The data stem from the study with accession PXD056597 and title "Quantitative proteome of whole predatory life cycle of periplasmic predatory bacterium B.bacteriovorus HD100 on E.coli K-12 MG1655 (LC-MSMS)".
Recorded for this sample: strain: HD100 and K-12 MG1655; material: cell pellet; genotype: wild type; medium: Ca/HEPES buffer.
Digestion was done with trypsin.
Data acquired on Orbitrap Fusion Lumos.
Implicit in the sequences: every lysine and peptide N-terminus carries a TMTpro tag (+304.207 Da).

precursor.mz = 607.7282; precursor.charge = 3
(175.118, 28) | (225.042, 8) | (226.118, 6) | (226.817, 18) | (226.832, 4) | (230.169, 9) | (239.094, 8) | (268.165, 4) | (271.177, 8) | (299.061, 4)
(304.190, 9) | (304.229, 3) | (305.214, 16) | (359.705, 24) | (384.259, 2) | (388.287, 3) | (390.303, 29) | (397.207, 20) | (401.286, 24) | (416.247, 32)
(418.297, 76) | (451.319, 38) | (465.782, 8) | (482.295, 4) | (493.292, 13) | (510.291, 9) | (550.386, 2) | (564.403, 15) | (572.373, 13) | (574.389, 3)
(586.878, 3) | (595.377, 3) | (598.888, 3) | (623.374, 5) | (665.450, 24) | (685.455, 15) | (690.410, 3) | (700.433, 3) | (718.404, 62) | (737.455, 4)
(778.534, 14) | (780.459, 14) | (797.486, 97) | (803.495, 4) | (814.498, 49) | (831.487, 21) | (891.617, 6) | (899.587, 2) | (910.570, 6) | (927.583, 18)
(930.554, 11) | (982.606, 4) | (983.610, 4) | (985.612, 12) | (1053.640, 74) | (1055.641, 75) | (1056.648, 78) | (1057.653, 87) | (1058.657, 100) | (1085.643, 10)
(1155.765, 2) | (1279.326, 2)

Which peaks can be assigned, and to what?
305.21 -> tag ion, 451.32 -> y1+, 493.29 -> b2+, 564.40 -> y2+, 665.45 -> y3+, 690.41 -> a4+, 718.40 -> b4+, 778.53 -> y4+, 803.50 -> a5+, 831.49 -> b5+, 891.62 -> y5+, 930.55 -> b6+

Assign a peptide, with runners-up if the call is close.
1. TSPQIVLITIK (prob. 99%)
Probable co-eluting peptide: LPGLEILR (2+, m/z 607.89): 175.12 -> y1+, 401.29 -> y3+, 572.37 -> b3+, 685.46 -> b4+, 700.43 -> y6+, 797.49 -> y7+, 814.50 -> b5+, 927.58 -> b6+